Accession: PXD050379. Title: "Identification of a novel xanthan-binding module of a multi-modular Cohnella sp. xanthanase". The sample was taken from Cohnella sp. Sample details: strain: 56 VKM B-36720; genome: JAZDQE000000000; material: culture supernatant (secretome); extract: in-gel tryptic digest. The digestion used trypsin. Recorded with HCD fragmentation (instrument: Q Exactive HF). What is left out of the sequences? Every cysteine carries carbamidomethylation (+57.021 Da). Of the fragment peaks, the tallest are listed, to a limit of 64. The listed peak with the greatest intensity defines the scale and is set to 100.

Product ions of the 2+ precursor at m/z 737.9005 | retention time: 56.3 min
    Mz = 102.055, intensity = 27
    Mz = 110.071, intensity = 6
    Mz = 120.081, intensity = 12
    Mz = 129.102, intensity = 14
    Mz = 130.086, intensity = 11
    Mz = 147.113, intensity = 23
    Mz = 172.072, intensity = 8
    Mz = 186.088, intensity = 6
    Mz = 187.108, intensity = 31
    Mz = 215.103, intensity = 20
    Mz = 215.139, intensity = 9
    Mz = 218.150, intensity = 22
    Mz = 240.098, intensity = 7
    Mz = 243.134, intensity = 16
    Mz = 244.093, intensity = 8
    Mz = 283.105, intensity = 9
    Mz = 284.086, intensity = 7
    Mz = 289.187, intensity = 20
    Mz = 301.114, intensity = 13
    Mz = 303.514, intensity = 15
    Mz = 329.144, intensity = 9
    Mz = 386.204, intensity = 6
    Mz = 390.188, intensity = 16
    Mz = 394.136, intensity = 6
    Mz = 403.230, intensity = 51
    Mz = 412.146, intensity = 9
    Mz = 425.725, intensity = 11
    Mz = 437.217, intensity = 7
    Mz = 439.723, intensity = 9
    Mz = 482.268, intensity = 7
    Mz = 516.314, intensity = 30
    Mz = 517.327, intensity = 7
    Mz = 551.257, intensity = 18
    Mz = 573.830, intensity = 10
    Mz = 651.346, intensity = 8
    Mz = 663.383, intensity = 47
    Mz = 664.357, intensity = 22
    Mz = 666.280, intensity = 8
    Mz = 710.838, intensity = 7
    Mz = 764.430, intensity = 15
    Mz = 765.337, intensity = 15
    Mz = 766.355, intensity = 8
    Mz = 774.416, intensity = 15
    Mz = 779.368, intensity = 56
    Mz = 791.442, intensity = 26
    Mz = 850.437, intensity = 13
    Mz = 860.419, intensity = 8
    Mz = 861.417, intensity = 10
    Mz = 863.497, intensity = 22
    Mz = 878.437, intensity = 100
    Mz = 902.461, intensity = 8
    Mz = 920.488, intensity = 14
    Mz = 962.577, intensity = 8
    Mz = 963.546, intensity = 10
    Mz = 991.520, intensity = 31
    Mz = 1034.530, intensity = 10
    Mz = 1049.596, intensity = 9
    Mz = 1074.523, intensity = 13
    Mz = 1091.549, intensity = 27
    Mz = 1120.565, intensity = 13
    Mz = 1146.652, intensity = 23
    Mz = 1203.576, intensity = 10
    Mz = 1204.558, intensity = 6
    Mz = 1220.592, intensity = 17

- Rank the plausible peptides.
  DVNPSVVLNNLYK
P(correct): 99%
Could also be: -

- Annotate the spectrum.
  187.11 -> a2, 1146.65 -> y10, 147.11 -> y1, 863.50 -> y7, 215.10 -> b2, 764.43 -> y6, 920.49 -> b9-H2O, 129.10 -> y1-H2O, 130.09 -> y1-NH3, 1034.53 -> b10-H2O, 573.83 -> y10(2+), 329.14 -> b3, 1049.60 -> y9, 651.35 -> y5
Likely co-fragmented peptide: LGEHNIDVLEGNEQFINAAK/3 at m/z 737.71, with 218.15 -> y2, 289.19 -> y3, 403.23 -> y4, 437.22 -> b4, 516.31 -> y5, 551.26 -> b5, 663.38 -> y6, 779.37 -> b7, 791.44 -> y7, 878.44 -> b8, 991.52 -> b9, 1091.55 -> y10, 1120.57 -> b10, 1220.59 -> y11